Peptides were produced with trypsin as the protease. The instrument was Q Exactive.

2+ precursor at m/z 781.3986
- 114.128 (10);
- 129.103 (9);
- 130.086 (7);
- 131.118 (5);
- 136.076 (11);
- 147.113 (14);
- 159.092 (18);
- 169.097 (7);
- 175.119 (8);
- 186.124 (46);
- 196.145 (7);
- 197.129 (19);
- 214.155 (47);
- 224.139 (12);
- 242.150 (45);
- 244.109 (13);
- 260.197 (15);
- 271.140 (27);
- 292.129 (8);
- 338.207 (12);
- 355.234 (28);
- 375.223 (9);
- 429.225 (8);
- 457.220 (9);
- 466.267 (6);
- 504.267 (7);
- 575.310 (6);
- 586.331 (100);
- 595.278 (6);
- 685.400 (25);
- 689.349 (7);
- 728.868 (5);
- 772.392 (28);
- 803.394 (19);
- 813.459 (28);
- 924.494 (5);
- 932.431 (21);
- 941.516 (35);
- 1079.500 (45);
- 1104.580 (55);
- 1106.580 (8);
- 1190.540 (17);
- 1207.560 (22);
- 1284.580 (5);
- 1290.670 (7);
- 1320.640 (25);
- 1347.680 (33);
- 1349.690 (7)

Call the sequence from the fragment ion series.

Converting the precursor at m/z 781.3986 (2+) to neutral mass gives 1560.783 Da.

With water plus a proton (19.018) as the starting point, the y ladder from the C-terminus reads:
y1 147.113: +128.095 = K
y2 260.197: +113.084 = L/I
y3 375.223: +115.026 = D
y4 504.267: +129.044 = E
y6 689.349: +185.082 = possibly A + N, or G + Q (order not shown)
y7 803.394: +114.045 = N
y8 932.431: +129.037 = E
y9 1079.500: +147.069 = F
y10 1207.560: +128.060 = Q
y11 1320.640: +113.080 = L/I
MH+ exceeds the last y ion by 241.15, corresponding to possibly L/I + Q (order not shown)

b ladder, read from the N-terminal end, beginning with a proton (1.007):
b2 242.150: +241.143 = possibly L/I + Q (order not shown)
b3 355.234: +113.084 = L/I

Combined: (241.143 Da)LQFEN(185.082 Da)EDLK. These steps give only the mass of each gap. Each L may be isoleucine.

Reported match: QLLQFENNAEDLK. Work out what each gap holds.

The gap of 241.143 is QL, calculated 241.143.
The gap of 185.082 is NA, calculated 185.080.
Its calculated mass is 1560.778 Da, and the precursor gives 1560.783.

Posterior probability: 99%
Labelled peaks: 214.155 -> a2; 242.150 -> b2; 1079.500 -> y9; 355.234 -> b3; 772.392 -> parent-H2O++; 1320.640 -> y11; 1207.560 -> y10; 932.431 -> y8; 803.394 -> y7; 1190.540 -> y10-NH3; 260.197 -> y2; 147.113 -> y1; 224.139 -> b2-H2O; 338.207 -> b3-NH3; 129.103 -> y1-H2O; 375.223 -> y3; 130.086 -> y1-NH3; 504.267 -> y4; 689.349 -> y6; 466.267 -> b4-NH3; 595.278 -> y10-H2O++; 1284.580 -> b11-H2O